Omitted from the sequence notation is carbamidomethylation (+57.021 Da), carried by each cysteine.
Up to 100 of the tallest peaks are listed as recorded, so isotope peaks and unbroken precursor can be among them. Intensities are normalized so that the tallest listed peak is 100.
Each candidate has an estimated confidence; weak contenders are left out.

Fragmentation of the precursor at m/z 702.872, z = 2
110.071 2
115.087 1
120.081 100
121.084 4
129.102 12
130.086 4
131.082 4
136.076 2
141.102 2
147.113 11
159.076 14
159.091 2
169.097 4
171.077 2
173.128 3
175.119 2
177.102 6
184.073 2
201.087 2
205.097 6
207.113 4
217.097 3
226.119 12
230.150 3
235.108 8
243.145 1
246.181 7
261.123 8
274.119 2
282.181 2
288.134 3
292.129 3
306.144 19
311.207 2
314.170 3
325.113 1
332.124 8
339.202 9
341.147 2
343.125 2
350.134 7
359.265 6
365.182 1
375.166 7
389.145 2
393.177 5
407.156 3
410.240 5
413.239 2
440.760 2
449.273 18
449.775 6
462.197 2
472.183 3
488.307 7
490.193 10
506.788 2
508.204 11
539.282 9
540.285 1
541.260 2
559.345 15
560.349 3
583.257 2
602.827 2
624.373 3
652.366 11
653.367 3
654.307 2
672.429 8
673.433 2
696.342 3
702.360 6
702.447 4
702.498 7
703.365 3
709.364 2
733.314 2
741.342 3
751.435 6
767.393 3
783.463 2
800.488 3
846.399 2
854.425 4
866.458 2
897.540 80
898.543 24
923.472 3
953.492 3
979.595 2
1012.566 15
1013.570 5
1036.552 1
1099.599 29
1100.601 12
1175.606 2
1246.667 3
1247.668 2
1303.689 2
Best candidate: TGFSDPQIAELVK
Confidence in the match: almost certain, 99%
Chemical formula: C63H101N15O21; Theoretical neutral mass: 1403.7296 Da; Protein match: Ammonium-dependent carbamoyl phosphate synthetase (A0A0F7ST74); Organism: Phaffia rhodozyma; Observed mass: 1403.729 Da; Stretches of unproven order: none
Peak annotations: 120.081 Imm-F, 121.084 Imm-F 13C, 129.102 y1-H2O, 130.086 y1-NH3, 131.082 a2, 147.113 y1, 159.076 b2, 177.102 internal GF-CO, 201.087 internal AE, 205.097 internal GF, 207.113 internal FS-CO, 217.097 internal FS-H2O, 226.119 internal PQ, 235.108 internal FS, 246.181 y2, 274.119 internal GFS-H2O, 288.134 b3-H2O, 292.129 internal GFS, 306.144 b3, 314.170 internal IAE, 332.124 internal FSD-H2O, 339.202 internal PQI, 341.147 internal DPQ, 350.134 internal FSD, 359.265 y3, 365.182 a4, 375.166 b4-H2O, 393.177 b4, 407.156 internal GFSD, 410.240 internal PQIA, 413.239 internal AELV, 440.760 y8-NH3²⁺, 449.273 y8²⁺, 449.775 y8²⁺ 13C, 488.307 y4, 490.193 b5-H2O, 506.788 y9²⁺, 508.204 b5, 539.282 internal PQIAE, 540.285 internal PQIAE 13C, 559.345 y5, 560.349 y5 13C, 652.366 internal PQIAEL, 653.367 internal PQIAEL 13C, 672.429 y6, 673.433 y6 13C, 733.314 b7, 783.463 y7-NH3, 800.488 y7, 846.399 b8, 897.540 y8, 898.543 y8 13C, 1012.566 y9, 1013.570 y9 13C, 1099.599 y10, 1100.601 y10 13C, 1246.667 y11, 1247.668 y11 13C, 1303.689 y12

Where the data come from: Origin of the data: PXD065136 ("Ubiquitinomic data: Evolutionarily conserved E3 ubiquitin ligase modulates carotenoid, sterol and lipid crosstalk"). Taxonomy: Phaffia rhodozyma. Conditions of this sample: strain: CBS 6938; material: cells; time: 12 h culture; extract: K-ε-GG ubiquitin remnant peptide enrichment. Digest: trypsin. Spectra from Q Exactive HF-X, fragmentation method HCD.